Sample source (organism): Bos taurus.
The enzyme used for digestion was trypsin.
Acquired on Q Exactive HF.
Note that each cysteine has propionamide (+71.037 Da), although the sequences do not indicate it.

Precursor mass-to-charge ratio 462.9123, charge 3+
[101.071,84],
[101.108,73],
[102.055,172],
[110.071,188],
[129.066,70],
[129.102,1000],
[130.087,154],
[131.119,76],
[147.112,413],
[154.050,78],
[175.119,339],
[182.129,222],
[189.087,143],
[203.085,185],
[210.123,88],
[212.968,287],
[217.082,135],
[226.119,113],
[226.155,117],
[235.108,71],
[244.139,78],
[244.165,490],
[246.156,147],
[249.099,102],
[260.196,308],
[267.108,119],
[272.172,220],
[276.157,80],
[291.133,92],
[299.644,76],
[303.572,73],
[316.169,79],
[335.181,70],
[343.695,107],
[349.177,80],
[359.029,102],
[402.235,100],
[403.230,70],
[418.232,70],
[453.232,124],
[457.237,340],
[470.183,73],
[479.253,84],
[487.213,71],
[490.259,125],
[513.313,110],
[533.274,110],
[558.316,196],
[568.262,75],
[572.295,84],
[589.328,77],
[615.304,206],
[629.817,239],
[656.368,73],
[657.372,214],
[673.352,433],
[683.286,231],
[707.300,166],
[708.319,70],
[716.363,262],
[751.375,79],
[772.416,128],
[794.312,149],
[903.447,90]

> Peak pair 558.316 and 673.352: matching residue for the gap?
The interval measures 115.036 and matches aspartate (D), residue mass 115.027.

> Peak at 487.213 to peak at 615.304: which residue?
The separation is 128.091, consistent with lysine (K) at residue mass 128.095.

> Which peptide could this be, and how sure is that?
KDENKVDGVSAPK
Conf.: confident, 99%

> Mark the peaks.
y1 147.112
y2 244.165
y4 402.235
y6 558.316
y7 673.352
y8 772.416
y12 2+ 629.817
b4 487.213
b5 615.304
y1-H2O 129.102
y1-NH3 130.087
y2-H2O 226.155
b2-H2O 226.119
b4-NH3 470.183
b4-H2O 2+ 235.108
b5-NH3 2+ 299.644
b6-NH3 2+ 349.177
a1 101.108
parent-NH3 3+ 457.237
imm(E) 102.055

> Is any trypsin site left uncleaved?
Yes, 2: after K1 and K5.

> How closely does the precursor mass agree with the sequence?
Theoretical m/z = 462.9123, thus error = 0.0 ppm.

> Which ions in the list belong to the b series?
b4 and b5.

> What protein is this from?
Eukaryotic translation initiation factor 4B (EIF4B, F1MYS7), residues 530 to 542.